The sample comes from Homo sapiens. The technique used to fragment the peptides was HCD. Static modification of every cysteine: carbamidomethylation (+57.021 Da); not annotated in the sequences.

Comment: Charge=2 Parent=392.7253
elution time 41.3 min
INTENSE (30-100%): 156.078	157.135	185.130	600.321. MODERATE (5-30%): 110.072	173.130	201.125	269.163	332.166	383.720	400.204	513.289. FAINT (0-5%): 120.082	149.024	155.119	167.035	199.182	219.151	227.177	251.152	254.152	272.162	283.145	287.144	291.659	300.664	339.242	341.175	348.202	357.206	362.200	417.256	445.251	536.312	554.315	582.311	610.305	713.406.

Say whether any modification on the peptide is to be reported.
None.

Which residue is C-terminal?
Residue: histidine (H).

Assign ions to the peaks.
m/z 156.08: y1
m/z 269.16: y2
m/z 400.20: y3
m/z 513.29: y4
m/z 600.32: y5
m/z 300.66: y5^2
m/z 713.41: y6
m/z 357.21: y6^2
m/z 185.13: b2
m/z 272.16: b3
m/z 251.15: y2-18
m/z 582.31: y5-18
m/z 291.66: y5-18^2
m/z 348.20: y6-18^2
m/z 254.15: b3-18
m/z 157.14: a2
m/z 383.72: parent-18^2
m/z 173.13: internal LS-28
m/z 201.13: internal LS
m/z 332.17: internal SLM
m/z 445.25: internal LSLM
m/z 110.07: immonium H

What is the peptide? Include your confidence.
ALSLMLH
Chance of being right: 0.99